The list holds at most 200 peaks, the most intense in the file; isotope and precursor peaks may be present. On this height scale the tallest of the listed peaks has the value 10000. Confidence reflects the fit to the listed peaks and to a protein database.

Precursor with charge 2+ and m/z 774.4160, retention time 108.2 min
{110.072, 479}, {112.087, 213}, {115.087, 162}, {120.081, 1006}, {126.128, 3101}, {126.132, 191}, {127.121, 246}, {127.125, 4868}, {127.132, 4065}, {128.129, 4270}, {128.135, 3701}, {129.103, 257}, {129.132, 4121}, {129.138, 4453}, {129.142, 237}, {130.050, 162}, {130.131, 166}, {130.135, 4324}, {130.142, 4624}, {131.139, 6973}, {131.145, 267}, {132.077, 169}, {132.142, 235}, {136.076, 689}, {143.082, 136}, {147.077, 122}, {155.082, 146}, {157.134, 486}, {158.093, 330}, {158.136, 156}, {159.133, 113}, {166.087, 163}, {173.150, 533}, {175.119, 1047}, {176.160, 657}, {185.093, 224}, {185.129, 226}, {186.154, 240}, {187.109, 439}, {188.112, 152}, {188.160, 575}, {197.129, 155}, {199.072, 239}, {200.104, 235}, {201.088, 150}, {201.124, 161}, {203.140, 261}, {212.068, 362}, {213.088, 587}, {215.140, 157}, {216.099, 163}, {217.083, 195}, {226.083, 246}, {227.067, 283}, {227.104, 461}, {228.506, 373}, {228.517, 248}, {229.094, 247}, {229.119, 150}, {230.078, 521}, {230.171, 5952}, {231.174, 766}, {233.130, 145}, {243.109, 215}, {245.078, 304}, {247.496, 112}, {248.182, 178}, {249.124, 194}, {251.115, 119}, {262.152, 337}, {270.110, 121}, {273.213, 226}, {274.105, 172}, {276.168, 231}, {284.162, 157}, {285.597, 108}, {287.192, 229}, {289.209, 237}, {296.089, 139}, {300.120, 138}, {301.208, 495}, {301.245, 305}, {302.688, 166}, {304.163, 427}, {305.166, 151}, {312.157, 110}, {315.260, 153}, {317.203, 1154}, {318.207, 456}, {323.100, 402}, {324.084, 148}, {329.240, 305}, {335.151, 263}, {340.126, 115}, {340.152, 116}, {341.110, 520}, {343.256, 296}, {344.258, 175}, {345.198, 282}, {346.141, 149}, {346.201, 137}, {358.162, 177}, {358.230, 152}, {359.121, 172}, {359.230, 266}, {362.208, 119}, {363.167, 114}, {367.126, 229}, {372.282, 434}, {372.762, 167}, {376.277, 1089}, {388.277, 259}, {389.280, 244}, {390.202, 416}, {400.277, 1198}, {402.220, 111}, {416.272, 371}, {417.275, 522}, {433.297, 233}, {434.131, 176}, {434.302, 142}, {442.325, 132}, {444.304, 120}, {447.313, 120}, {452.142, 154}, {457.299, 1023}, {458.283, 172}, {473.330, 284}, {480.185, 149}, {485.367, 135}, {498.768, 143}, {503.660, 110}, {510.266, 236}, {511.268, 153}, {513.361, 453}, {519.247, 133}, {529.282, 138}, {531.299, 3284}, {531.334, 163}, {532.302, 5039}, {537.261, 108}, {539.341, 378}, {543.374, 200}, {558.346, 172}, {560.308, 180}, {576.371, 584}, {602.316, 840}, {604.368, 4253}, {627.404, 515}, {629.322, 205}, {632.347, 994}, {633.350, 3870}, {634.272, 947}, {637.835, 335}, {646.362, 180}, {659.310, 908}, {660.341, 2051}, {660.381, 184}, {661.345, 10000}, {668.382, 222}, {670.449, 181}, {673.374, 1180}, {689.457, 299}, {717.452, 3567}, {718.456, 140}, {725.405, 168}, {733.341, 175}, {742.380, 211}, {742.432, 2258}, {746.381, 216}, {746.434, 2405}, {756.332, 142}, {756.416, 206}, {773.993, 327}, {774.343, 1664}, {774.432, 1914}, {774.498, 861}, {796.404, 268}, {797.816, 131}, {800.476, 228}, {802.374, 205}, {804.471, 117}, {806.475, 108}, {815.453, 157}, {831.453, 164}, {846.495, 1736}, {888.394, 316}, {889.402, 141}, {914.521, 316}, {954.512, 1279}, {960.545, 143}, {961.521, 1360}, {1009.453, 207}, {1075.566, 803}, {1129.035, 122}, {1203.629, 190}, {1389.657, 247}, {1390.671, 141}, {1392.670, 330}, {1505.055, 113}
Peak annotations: tag reporter 131.139, tag ion 230.171, tag reporter 127.125, tag reporter 130.142, tag reporter 129.138, tag reporter 130.135, tag reporter 128.129, b4 604.368, tag reporter 129.132, tag reporter 127.132, tag reporter 128.135, b5 717.452, tag reporter 126.128, b6 846.495, b7 961.521, b2 400.277, b3 457.299, imm(F) 120.081, b8 1075.566, tag ion isotope 231.174, a4 576.371, b1 301.208, a2 372.282, a5 689.457, tag reporter 131.145, y2 203.140, tag reporter 127.121, tag reporter 129.142, tag reporter isotope 132.142, a1 273.213, y2-H2O 185.129, tag reporter 126.132, b9 1203.629, tag reporter 130.131, b5 isotope 718.456
Candidate: (tmt)-AVGFIEDNQAAIA (99%)
PTMs: a TMT 6/10/11-plex tag on the N-terminus | Elemental formula: C66[13C]4H111N16[15N]O22 | Precursor error: -1.3 ppm | Matched intensity: 48% | Bond coverage: 10 of 12 | Source protein: ATP-dependent 6-phosphofructokinase (PFK2, A6ZMR7) | Protein positions: 875-887 | Protein's organism: Saccharomyces cerevisiae | Observed mass: 1546.817 Da

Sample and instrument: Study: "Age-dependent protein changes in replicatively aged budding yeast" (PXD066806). Sample species: Saccharomyces cerevisiae. Nuclei isolated with a kit, bead-beaten in urea buffer, reduced, alkylated, methanol/chloroform precipitated, trypsin digested, C18 desalted, TMT labelled and pooled; nano C18 LC, 2 h gradient, Q Exactive HF-X, HCD MS2. Sample details: strain: BY4743 (diploid); material: isolated nuclei. The digesting enzyme was trypsin.